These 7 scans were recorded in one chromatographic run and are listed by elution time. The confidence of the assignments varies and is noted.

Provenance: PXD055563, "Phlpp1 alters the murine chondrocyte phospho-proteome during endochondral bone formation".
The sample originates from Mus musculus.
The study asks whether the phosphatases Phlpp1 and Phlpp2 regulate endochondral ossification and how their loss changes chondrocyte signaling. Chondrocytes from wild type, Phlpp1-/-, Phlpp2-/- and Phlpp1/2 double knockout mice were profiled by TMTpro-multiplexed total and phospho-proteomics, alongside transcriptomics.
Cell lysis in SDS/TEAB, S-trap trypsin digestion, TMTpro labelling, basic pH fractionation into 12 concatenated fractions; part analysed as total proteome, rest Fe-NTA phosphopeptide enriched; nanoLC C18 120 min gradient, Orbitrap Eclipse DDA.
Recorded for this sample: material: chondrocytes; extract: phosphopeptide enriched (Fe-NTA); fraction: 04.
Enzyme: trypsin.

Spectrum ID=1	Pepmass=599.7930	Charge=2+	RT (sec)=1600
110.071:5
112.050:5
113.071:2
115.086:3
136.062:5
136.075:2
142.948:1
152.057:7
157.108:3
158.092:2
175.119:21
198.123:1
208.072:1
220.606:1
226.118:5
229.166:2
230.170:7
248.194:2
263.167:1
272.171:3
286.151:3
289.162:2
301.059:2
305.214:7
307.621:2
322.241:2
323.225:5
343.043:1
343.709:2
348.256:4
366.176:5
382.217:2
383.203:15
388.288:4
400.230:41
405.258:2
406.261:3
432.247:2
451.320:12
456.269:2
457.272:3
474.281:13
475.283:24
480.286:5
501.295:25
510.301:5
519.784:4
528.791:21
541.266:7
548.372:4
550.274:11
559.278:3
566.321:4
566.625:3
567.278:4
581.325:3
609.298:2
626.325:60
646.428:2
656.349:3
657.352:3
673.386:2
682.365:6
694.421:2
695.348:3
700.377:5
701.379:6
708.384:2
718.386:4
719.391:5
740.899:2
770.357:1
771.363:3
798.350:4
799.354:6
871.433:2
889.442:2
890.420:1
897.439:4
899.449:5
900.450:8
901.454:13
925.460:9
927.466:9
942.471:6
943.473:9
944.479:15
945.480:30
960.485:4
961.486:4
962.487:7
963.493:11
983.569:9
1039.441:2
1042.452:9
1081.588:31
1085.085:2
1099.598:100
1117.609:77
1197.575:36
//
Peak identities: 157.108 = y1-H2O | 158.092 = y1-NH3 | 175.119 = y1 | 286.151 = y2-NH3 | 305.214 = cleaved tag | 382.217 = y3-H2O | 383.203 = y3-NH3 | 400.230 = y3 | 406.261 = b1 | 475.283 = b2-H3PO4 | 609.298 = y5-NH3 | 626.325 = y5 | 695.348 = y6-H3PO4 | 701.379 = b4-H3PO4 | 771.363 = a4 | 799.354 = b4
Best candidate: [TMTpro]-TS[Phospho]PEPQR (90%)

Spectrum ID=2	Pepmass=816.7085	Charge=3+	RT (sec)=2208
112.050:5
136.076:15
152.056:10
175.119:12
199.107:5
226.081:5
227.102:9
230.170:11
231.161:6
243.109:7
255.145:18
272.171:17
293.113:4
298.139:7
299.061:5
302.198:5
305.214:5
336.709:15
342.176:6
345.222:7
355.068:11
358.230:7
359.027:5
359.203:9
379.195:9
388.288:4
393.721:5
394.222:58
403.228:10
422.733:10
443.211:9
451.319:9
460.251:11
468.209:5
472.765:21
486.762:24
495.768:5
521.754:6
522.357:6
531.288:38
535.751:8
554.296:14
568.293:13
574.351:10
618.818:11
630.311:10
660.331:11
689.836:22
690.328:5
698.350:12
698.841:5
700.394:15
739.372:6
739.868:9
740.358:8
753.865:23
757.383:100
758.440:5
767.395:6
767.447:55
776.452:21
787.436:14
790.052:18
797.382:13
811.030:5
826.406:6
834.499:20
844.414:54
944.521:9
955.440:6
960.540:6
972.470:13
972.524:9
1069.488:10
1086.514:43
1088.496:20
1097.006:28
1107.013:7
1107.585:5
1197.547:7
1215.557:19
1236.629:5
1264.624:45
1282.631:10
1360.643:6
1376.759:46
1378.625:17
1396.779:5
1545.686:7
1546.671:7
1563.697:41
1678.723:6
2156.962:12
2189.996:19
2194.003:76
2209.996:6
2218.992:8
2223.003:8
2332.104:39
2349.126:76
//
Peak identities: 136.076 = imm(Y) | 175.119 = y1 | 199.107 = internal PE-CO | 227.102 = internal PE | 231.161 = b1++ | 243.109 = internal NQ | 255.145 = y2-NH3 | 272.171 = y2 | 293.113 = internal YE | 298.139 = internal PEA | 302.198 = b3++ | 305.214 = cleaved tag | 336.709 = b4-H3PO4++ | 342.176 = y3-NH3 | 359.203 = y3 | 379.195 = y7++ | 394.222 = b5-H3PO4++ | 422.733 = b6-H3PO4++ | 443.211 = b5++ | 460.251 = y4 | 486.762 = b7-H3PO4++ | 531.288 = y5 | 535.751 = b7++ | 568.293 = b8-H3PO4++ | 660.331 = y6 | 689.836 = b10-H3PO4++ | 739.372 = y7-H2O | 740.358 = y7-NH3 | 753.865 = b11-H3PO4++ | 757.383 = y7 | 787.436 = b5-H3PO4 | 797.382 = b12-H3PO4++ | 811.030 = p-NH3+++ | 826.406 = y8-H2O | 844.414 = y8 | 955.440 = y9-NH3 | 972.470 = y9 | 972.524 = b7-H3PO4 | 1069.488 = y10-NH3 | 1086.514 = y10 | 1197.547 = y11-H2O | 1215.557 = y11 | 1264.624 = b9-H3PO4 | 1378.625 = y12 | 1545.686 = y14-H2O | 1546.671 = y14-NH3 | 1563.697 = y14 | 1678.723 = y15
Best candidate: [TMTpro]-RAAS[Phospho]DGQYENQSPEATSPR (99%)

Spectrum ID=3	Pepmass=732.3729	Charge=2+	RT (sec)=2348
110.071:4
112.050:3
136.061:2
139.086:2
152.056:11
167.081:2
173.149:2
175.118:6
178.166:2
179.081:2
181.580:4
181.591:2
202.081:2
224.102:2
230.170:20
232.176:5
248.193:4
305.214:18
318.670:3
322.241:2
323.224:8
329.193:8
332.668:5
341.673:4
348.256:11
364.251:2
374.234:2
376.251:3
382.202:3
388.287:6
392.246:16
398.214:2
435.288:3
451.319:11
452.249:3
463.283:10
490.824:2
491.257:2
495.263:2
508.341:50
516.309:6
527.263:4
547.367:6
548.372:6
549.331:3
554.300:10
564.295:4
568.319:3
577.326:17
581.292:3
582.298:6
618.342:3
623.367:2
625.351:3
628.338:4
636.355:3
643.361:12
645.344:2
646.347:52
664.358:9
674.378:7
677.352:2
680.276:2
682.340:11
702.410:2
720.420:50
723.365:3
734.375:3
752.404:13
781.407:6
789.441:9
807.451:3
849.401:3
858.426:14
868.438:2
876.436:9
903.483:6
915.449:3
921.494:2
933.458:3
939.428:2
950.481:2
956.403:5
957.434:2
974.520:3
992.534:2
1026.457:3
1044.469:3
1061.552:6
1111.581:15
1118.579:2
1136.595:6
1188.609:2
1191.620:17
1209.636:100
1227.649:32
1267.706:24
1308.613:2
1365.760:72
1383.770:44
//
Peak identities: 305.214 = cleaved tag | 364.251 = a1 | 392.246 = b1 | 435.288 = a2 | 451.319 = y1 | 452.249 = y6-H3PO4++ | 463.283 = b2 | 508.341 = y2 | 549.331 = a3 | 577.326 = b3 | 623.367 = y3 | 646.347 = b4-H3PO4 | 702.410 = y4-H2O | 720.420 = y4 | 723.365 = p-H2O++ | 789.441 = y5-H3PO4 | 858.426 = b6-H3PO4 | 903.483 = y6-H3PO4 | 915.449 = b7-H3PO4 | 956.403 = b6 | 974.520 = y7-H3PO4
Best candidate: [TMTpro]-SANS[Phospho]PDGK[TMTpro] (99%)

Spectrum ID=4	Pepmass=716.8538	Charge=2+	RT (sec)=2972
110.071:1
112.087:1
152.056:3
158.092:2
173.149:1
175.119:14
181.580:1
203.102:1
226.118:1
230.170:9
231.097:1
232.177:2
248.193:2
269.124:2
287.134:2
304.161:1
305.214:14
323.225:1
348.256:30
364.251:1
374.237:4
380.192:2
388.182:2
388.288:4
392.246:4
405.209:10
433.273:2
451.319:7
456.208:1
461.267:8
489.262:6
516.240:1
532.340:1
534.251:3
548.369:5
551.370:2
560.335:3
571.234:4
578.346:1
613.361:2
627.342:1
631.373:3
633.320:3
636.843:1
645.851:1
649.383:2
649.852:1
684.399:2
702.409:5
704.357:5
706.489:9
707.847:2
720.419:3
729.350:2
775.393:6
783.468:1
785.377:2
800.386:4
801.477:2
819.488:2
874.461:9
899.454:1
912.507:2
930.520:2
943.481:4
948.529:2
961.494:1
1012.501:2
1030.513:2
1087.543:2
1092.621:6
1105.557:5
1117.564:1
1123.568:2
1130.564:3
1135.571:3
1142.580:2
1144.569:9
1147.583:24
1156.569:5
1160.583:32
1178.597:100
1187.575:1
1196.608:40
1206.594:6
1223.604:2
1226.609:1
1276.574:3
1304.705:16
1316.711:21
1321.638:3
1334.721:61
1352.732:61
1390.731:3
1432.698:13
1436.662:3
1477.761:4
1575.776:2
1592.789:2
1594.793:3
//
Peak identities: 112.087 = imm(R-NH3) | 158.092 = y1-NH3 | 175.119 = y1 | 287.134 = y2-NH3 | 304.161 = y2 | 305.214 = cleaved tag | 364.251 = a1 | 388.182 = y3-NH3 | 392.246 = b1 | 405.209 = y3 | 461.267 = b2-H3PO4 | 516.240 = y4-H2O | 534.251 = y4 | 560.335 = b3-H3PO4 | 631.373 = b4-H3PO4 | 633.320 = y5 | 702.409 = b5-H3PO4 | 704.357 = y6 | 707.847 = p-H2O++ | 729.350 = b4 | 775.393 = y7 | 800.386 = b5 | 801.477 = b6-H3PO4 | 874.461 = y8 | 899.454 = b6 | 930.520 = b7-H3PO4 | 943.481 = y9-H3PO4 | 1432.698 = p
Best candidate: [TMTpro]-SS[Phospho]VAAVETER (70%); else [TMTpro]-S[Phospho]SVAAVETER (20%)
These differ only in where the modification sits.

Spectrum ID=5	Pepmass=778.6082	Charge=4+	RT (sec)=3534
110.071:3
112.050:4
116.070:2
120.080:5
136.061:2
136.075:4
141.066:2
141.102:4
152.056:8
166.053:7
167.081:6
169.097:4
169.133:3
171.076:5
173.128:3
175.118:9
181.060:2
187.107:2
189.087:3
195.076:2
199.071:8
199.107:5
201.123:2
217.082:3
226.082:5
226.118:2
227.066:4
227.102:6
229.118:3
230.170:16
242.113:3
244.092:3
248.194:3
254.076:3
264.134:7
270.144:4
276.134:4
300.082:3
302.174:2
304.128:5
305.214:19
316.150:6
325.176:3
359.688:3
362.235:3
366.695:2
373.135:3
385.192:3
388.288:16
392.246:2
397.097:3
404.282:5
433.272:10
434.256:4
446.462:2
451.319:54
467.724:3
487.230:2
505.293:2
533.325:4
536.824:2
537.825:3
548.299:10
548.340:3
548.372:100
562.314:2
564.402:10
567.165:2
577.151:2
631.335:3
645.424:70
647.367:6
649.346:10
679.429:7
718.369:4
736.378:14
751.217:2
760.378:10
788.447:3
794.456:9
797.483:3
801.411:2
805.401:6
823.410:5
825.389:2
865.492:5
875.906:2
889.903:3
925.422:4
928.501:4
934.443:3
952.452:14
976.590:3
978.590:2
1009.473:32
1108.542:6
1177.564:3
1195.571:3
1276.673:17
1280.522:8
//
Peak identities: 169.097 = internal VS-H2O | 171.076 = internal TS-H2O | 173.128 = internal TV-CO | 187.107 = internal VS | 189.087 = internal TS | 199.071 = internal DT-H2O | 201.123 = internal TV | 217.082 = internal DT | 229.118 = internal VE | 244.092 = internal DQ | 305.214 = cleaved tag | 373.135 = internal EDQ | 433.272 = b1 | 451.319 = y1 | 548.299 = b2 | 548.372 = y2 | 631.335 = b3-H2O | 645.424 = y3 | 649.346 = b3 | 718.369 = b4-H2O | 736.378 = b4 | 805.401 = b5-H2O | 823.410 = b5 | 934.443 = b6-H2O | 952.452 = b6 | 1009.473 = b7 | 1108.542 = b8 | 1177.564 = b9-H2O | 1195.571 = b9
Best candidate: [TMTpro]-QDTSSEGVSTVEDQNDSDST[Phospho]PPK[TMTpro] (35%); else [TMTpro]-QDTSSEGVSTVEDQNDS[Phospho]DSTPPK[TMTpro] (25%); else [TMTpro]-QDTSSEGVSTVEDQNDSDS[Phospho]TPPK[TMTpro] (25%); else [TMTpro]-QDTSSEGVST[Phospho]VEDQNDSDSTPPK[TMTpro] (10%)
These differ only in where the modification sits.

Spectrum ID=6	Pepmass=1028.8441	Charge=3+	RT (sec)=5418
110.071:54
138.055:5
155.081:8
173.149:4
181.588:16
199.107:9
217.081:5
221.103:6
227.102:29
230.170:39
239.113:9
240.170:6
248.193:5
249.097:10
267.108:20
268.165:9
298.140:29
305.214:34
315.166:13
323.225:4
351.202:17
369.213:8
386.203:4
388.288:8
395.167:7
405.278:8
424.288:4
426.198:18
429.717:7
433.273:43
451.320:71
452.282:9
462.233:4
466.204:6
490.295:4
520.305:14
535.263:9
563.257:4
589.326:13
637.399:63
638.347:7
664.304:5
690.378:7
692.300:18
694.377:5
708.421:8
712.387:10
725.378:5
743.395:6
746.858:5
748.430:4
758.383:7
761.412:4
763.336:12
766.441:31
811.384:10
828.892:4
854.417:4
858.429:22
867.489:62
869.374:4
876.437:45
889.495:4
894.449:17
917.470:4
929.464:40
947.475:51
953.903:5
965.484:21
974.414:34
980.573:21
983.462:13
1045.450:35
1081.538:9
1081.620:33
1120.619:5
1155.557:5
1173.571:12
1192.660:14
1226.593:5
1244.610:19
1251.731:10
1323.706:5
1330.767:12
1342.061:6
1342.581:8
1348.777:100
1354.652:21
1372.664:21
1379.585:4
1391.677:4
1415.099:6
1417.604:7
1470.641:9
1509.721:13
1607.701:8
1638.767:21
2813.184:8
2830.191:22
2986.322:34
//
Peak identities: 110.071 = imm(H) | 155.081 = internal PG | 199.107 = internal PE-CO | 227.102 = internal PE | 239.113 = internal HE-CO | 249.097 = internal HE-H2O | 267.108 = internal HE | 268.165 = internal PGI | 298.140 = internal APE | 305.214 = cleaved tag | 369.213 = internal PGIT | 395.167 = internal QHE | 405.278 = a1 | 426.198 = internal PEAQ | 433.273 = b1 | 451.320 = y1 | 466.204 = internal EAQH | 520.305 = b2 | 563.257 = internal PEAQH | 589.326 = b3-H3PO4 | 637.399 = y2 | 690.378 = b4-H3PO4 | 692.300 = internal PEAQHE | 748.430 = y3-H2O | 761.412 = b5-H3PO4 | 766.441 = y3 | 867.489 = y4 | 876.437 = b6-H3PO4 | 947.475 = b7-H3PO4 | 974.414 = b6 | 980.573 = y5 | 1045.450 = b7 | 1081.620 = y6 | 1173.571 = b9-H3PO4 | 1244.610 = b10-H3PO4 | 1251.731 = y8 | 1330.767 = y9-H2O | 1342.581 = b10 | 1348.777 = y9 | 1372.664 = b11-H3PO4 | 1470.641 = b11 | 1509.721 = b12-H3PO4 | 1607.701 = b12 | 1638.767 = b13-H3PO4
Best candidate: [TMTpro]-QSS[Phospho]TADAPEAQHEPGITITEWK[TMTpro] (80%); else [TMTpro]-QSST[Phospho]ADAPEAQHEPGITITEWK[TMTpro] (20%)
These differ only in where the modification sits.

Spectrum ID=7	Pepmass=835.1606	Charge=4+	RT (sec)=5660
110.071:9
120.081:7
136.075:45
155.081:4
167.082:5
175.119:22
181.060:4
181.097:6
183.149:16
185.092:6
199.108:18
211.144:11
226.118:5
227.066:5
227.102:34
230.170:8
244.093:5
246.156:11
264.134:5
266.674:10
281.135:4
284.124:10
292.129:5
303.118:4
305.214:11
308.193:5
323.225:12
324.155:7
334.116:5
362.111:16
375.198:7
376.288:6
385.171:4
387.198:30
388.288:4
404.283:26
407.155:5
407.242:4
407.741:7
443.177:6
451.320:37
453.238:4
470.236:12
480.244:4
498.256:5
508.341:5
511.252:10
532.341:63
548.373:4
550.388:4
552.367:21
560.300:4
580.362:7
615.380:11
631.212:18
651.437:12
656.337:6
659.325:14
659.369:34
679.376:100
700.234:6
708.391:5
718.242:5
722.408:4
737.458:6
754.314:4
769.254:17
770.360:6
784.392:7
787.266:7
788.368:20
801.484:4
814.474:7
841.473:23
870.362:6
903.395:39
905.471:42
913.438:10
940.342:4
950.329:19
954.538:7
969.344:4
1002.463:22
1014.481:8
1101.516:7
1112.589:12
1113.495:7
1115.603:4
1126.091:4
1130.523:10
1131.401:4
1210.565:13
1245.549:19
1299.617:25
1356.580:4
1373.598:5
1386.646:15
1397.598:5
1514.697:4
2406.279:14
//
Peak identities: 175.119 = y1 | 284.124 = internal GPE | 305.214 = cleaved tag | 324.155 = internal PEP | 376.288 = a1 | 385.171 = internal TGPE | 387.198 = y3 | 404.283 = b1 | 470.236 = y4-H3PO4 | 532.341 = b2 | 615.380 = b3-CH4SO | 656.337 = y6-H3PO4 | 679.376 = b3 | 754.314 = y6 | 784.392 = y7-H3PO4 | 841.473 = b5-CH4SO | 905.471 = b5 | 913.438 = y8-H3PO4 | 1014.481 = y9-H3PO4 | 1101.516 = y10-H3PO4 | 1115.603 = b7 | 1299.617 = y12-H3PO4 | 1386.646 = y13-H3PO4 | 1397.598 = y12 | 1514.697 = y14-H3PO4
Best candidate: [TMTpro]-VQM[Oxidation]PEPLLTGPEIQSPTSTEQSVT[Phospho]PDR (90%); else [TMTpro]-VQM[Oxidation]PEPLLTGPEIQSPTSTEQS[Phospho]VTPDR (5%)
These differ only in where the modification sits.